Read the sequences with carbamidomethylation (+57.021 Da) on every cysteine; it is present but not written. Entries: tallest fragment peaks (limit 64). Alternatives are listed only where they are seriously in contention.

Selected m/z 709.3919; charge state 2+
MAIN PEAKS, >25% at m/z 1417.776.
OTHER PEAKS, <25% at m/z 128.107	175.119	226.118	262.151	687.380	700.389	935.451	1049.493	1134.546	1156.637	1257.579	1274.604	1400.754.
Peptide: RTSGAILTVQESR
Reliability: toss-up
Explained peaks:
1417.776: prec+
262.151: y2+
700.389: prec-H2O++
175.119: y1+
1156.637: b11+

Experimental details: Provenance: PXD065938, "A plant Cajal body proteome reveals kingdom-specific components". Sample source (organism): Nicotiana benthamiana. Sample details: material: leaf nuclear fractions and isolated Cajal bodies; extract: fluorescence-activated sorted nuclei and particles, crosslink reversed; method: label-free, Orbitrap Exploris 480, top20 HCD; pooled peak list. The proteins were cleaved with trypsin. These are deconvoluted peaks, so an ion of higher charge, the precursor included, can appear at its 1+ m/z.